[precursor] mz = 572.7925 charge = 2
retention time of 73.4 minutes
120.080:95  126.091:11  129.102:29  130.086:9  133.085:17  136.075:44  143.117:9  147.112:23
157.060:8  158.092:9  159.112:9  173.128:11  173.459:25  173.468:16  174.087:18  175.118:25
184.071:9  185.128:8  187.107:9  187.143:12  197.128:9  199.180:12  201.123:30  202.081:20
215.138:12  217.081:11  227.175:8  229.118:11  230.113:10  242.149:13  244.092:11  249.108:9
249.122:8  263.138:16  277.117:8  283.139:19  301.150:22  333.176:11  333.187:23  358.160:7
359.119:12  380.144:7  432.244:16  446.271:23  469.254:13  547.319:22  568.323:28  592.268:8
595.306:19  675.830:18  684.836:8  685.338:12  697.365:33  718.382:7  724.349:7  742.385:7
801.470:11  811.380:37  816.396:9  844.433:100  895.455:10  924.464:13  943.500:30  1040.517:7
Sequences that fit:
  NSVFEVFFR	99%
Mods: none | Elemental formula: C55H77N13O14 | Precursor error: -0.7 ppm | Share of listed intensity explained: 38% | Cleavages seen: 6 of 8 | Observed mass: 1143.570 Da | Order not shown by the fragments: N1-S2
Ion assignments: 120.080 (immonium F), 158.092 (y1-17), 174.087 (a2), 175.118 (y1), 184.071 (b2-18), 202.081 (b2), 283.139 (b3-18), 301.150 (b3), 469.254 (y3), 568.323 (y4), 697.365 (y5), 844.433 (y6), 943.500 (y7)

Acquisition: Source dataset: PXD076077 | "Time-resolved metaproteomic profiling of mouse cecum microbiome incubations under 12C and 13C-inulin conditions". The digestion used trypsin. Fragmentation was carried out by HCD, with Orbitrap Fusion as the instrument.